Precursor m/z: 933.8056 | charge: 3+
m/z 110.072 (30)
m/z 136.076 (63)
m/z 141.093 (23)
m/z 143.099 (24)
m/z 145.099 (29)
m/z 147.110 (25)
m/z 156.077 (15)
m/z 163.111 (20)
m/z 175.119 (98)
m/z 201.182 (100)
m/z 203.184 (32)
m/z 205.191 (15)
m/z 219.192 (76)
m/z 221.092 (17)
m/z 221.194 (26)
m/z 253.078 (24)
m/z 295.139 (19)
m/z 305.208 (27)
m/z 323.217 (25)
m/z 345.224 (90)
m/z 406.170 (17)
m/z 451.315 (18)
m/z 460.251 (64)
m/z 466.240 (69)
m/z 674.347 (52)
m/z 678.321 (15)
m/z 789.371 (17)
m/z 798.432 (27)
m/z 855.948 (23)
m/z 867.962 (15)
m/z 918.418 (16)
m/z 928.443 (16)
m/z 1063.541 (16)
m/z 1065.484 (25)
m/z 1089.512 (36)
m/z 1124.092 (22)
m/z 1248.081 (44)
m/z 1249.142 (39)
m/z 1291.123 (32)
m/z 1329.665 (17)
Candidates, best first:
#1 YGGQFPARPDNVK[+304.2054]FEDVDDVAR (prob. 99%)
Modified residues: an iTRAQ 8-plex tag on K13
Molecular formula: C117[13C]7H187N34[15N]O39
Calculated mass: 2798.3931 Da
Bond coverage: 11 of 21
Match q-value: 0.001
Order not shown by the fragments: Y1-G2, G3-Q4, P6-D10, N11-K13, V17-D18, V20-A21
Fragment assignments: 136.076 [imm. Y] | 175.119 [y1+] | 221.092 [b2+] | 345.224 [y3+] | 406.170 [b4+] | 460.251 [y4+] | 674.347 [y6+] | 789.371 [y7+] | 855.948 [y12++] | 867.962 [b13++] | 918.418 [y8+] | 1063.541 [b16++] | 1065.484 [y9+] | 1089.512 [b10+] | 1124.092 [y17++]

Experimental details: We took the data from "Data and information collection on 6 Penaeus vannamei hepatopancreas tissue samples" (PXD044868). This sample is of Penaeus vannamei origin. The peptides come from proteins digested with trypsin. Measurements were performed with Q Exactive HF as the instrument.